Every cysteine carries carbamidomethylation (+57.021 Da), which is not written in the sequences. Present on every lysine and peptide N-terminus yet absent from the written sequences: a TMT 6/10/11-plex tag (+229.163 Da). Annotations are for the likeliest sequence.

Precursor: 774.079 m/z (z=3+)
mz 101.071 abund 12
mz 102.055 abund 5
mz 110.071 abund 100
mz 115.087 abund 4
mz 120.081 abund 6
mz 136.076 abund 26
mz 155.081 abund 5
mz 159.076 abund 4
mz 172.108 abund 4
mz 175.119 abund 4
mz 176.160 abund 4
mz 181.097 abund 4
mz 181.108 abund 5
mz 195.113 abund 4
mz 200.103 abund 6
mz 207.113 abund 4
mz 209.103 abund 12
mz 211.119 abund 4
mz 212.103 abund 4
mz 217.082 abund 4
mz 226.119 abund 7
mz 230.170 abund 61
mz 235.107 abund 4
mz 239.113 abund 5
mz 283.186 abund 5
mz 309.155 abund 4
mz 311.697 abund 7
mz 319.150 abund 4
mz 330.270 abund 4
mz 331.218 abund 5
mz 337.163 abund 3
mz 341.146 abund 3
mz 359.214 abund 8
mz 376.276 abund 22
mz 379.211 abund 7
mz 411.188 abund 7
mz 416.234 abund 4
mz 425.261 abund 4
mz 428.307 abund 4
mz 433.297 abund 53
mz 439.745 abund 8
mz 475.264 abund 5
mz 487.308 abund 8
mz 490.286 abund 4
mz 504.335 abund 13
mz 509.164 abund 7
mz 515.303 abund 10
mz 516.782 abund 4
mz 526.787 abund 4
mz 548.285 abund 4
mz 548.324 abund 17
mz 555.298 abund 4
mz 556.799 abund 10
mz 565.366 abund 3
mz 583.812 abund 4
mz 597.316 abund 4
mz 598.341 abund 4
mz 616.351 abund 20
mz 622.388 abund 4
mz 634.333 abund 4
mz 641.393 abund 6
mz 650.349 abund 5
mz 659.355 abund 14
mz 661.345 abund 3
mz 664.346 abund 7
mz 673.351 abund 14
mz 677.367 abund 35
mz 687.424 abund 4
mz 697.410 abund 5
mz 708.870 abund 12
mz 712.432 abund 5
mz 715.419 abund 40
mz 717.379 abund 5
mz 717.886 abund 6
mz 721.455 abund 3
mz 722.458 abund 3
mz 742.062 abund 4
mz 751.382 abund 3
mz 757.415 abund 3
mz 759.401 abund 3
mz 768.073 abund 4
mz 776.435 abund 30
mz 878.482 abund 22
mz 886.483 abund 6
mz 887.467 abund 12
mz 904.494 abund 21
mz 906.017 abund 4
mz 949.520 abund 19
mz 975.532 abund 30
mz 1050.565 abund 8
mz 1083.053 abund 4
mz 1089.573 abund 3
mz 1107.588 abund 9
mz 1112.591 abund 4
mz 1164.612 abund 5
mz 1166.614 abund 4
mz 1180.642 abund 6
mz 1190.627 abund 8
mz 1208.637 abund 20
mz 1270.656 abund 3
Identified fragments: 101.07: immonium Q, 102.06: immonium E, 110.07: immonium H, 136.08: immonium Y, 159.08: TG internal, 172.11: AQ-CO internal, 181.11: HA-CO internal, 200.10: AQ internal, 207.11: YA-CO internal, 209.10: HA internal, 211.12: TH-CO internal, 230.17: cleaved tag, 235.11: YA internal, 239.11: TH internal, 331.22: a1+, 337.16: HAQ internal, 359.21: b1+, 376.28: y1+, 416.23: b2+, 433.30: y2+, 487.31: a3+, 515.30: b3+, 548.29: y8-NH3++, 548.32: y3+, 556.80: y8++, 598.34: b4-H2O+, 616.35: b4+, 659.36: y4-H2O+, 664.35: b11-H2O++, 673.35: b11++, 677.37: y4+, 687.42: a5+, 697.41: b5-H2O+, 708.87: b12++, 715.42: b5+, 768.07: precursor-H2O+++, 776.44: y5+, 878.48: b6+, 886.48: y6-H2O+, 887.47: y6-NH3+, 904.49: y6+, 949.52: b7+, 975.53: y7+, 1050.57: b8+, 1089.57: b9-H2O+, 1107.59: b9+, 1112.59: y8+, 1180.64: a10+, 1190.63: b10-H2O+, 1208.64: b10+, 1270.66: y10+
Call: EGVTVYATGTHAQVEDGK
Est. probability: 0.99
Other candidates: none close
Formula: C95[13C]8H164N24[15N]2O34
Calculated monoisotopic mass: 2319.2112 Da
Share of listed intensity explained: 77%
Source protein: Pyrroline-5-carboxylate reductase (Pycr1, A0ABK0LMJ1)
Residues: 204-221

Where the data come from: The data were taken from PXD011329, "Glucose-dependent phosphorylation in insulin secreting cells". The sample originates from Rattus norvegicus. Experimental condition: strain: INS-1E; material: cell lysate; medium: Krebs-Ringer bicarbonate HEPES buffer; extract: TiO2 phosphopeptide-enriched; multiplexed conditions: high glucose 16.7 mM and low glucose 2.5 mM at 5, 30 and 60 min. The peptides result from digestion with trypsin. These spectra were measured on LTQ Orbitrap Elite.